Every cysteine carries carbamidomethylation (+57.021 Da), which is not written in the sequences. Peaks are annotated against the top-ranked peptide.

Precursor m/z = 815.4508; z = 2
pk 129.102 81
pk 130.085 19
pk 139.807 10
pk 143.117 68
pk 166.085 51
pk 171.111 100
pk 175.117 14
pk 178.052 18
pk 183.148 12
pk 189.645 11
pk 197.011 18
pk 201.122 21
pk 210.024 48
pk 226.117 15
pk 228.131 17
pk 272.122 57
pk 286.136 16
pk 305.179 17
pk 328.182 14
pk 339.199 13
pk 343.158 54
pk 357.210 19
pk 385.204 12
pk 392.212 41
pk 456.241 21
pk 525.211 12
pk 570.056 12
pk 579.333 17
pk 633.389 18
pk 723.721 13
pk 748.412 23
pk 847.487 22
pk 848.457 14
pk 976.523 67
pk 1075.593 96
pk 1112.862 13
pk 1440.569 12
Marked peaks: y1-H2O 129.102, y1-NH3 130.085, a2 143.117, b2 171.111, internal-IS 201.122, internal-AVG 228.131, internal-VGD 272.122, internal-GDI 286.136, y3 305.179, internal-DIV 328.182, internal-AVGD 343.158, internal-DKI 357.210, internal-VGDI 385.204, y4 392.212, y6 633.389, y7 748.412, y8 847.487, y9 976.523, y10 1075.593
Suggested sequence: VAVGDIVEVDKISTGK
Estimated confidence: near certain
Mods: none
Chemical formula: C71H124N18O25
Monoisotopic mass: 1628.8985 Da
Mass error: -7.0 ppm
Protein: Large ribosomal subunit protein bL21 (rplU, Q9L1I0)
Residues: 14-29
Taxon: Streptomyces coelicolor
Order taken from the database: V1-A2, V3-I6, K11-I12, T14-K16

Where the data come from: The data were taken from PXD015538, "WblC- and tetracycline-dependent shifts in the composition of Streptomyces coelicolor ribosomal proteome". Sample: Streptomyces coelicolor A3(2). Experimental condition: strain: A3(2); material: 70S ribosome fraction; genotype: wild type; treatment: untreated. Protease: trypsin. Acquisition details: instrument Q Exactive, fragmentation HCD.